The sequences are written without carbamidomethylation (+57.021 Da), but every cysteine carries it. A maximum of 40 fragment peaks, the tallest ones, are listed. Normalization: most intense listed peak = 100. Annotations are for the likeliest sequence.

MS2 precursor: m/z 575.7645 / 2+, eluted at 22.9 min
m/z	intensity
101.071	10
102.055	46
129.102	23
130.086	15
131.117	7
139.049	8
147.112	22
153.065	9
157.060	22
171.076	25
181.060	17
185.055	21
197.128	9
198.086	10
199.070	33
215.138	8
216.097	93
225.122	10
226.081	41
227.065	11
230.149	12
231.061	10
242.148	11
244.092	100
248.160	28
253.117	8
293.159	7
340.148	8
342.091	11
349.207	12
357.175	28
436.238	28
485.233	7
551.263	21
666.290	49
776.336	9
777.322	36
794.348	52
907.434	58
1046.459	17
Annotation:
mz,ion
147.11,y1 +K
248.16,y2 +T
349.21,y3 +T
436.24,y4 +S
551.26,y5 +D
666.29,y6 +D
794.35,y7 +Q
907.43,y8 +L
244.09,b2 +NE
357.18,b3 +L
485.23,b4 +Q
129.10,y1-H2O
130.09,y1-NH3
230.15,y2-H2O
776.34,y7-H2O
777.32,y7-NH3
226.08,b2-H2O
227.07,b2-NH3
340.15,b3-NH3
216.10,a2
231.06,internal-DD
242.15,internal-LQ
101.07,Imm-Q
102.06,Imm-E
Top candidate: NELQDDSTTK
Chance of being right: 99%
Elemental formula: C45H75N13O22; Monoisotopic mass: 1149.5150 Da; Bonds covered: 8 of 9; Measured neutral mass: 1149.514 Da

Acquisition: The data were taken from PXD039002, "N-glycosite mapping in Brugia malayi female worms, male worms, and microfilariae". Biological source: Brugia malayi. Experimental condition: material: whole worms; time: adult male; treatment: PNGase F deglycosylation in 18O water; extract: total tryptic peptides (no enrichment). The digesting enzyme was trypsin. Instrument used: Q Exactive.